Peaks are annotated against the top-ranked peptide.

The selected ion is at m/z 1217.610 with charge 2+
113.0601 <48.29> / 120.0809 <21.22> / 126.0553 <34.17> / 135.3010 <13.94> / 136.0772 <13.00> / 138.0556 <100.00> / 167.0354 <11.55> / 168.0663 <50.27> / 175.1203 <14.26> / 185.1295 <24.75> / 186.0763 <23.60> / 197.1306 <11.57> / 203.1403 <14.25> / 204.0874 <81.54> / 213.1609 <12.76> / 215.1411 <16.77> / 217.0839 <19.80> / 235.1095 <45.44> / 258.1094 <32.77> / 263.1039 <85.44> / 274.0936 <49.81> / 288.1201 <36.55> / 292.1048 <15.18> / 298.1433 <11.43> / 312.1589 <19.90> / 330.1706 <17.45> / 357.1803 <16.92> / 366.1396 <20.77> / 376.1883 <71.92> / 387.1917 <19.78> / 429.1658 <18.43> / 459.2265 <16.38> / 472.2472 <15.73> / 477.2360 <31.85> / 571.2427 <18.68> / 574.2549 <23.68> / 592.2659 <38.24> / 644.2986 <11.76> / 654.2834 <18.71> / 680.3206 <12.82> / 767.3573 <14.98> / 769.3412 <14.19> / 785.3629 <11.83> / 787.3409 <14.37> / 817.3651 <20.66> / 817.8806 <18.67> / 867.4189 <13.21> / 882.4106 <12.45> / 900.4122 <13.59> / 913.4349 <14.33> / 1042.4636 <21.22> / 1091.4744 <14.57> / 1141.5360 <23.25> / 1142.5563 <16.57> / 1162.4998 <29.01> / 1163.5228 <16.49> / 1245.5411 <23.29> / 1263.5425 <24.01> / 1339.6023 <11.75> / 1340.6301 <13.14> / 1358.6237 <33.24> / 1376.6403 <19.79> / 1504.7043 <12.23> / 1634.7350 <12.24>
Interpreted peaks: 120.08 is F immonium, 185.13 is y2-H2O, 203.14 is y2, 235.11 is a2, 258.11 is DAA internal, 263.10 is b2, 288.12 is TDA internal, 312.16 is LTD-H2O internal, 330.17 is LTD internal, 357.18 is QEV internal, 376.19 is b3, 387.19 is VSEA internal, 429.17 is TDPD internal, 459.23 is b4-H2O, 472.25 is TIQE internal, 477.24 is b4, 571.24 is PDTDAA internal, 574.25 is b5-H2O, 592.27 is b5, 1091.47 is b10, 1162.50 is b11, 1245.54 is b12-H2O, 1263.54 is b12, 1358.62 is b13-H2O, 1376.64 is b13, 1504.70 is b14
Peptide candidates:
1. DFLTDPDTDAATIQEVSEAVLAL - 0.90
Formula: C106H168N24O41 | Calculated mass: 2433.1799 Da | Source protein: Laminin subunit beta-3 (LAMB3, Q13751) | Protein positions: 897-919 | Precursor neutral mass: 2433.205 Da | Termini: one end was not made by the enzyme | Stretches of unproven order: D1-F2, P6-A10, E15-L21, A22-L23

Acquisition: This one is from Homo sapiens. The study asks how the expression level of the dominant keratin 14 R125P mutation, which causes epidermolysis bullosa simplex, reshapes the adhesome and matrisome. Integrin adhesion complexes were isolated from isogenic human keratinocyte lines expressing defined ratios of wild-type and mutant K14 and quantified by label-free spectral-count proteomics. Experimental condition: material: integrin adhesion complexes from keratinocytes; time: 72 h culture; extract: DTBP-crosslinked integrin adhesion complex isolation, in-gel trypsin digestion. The peptides result from digestion with trypsin. Acquisition instrument: Q Exactive HF.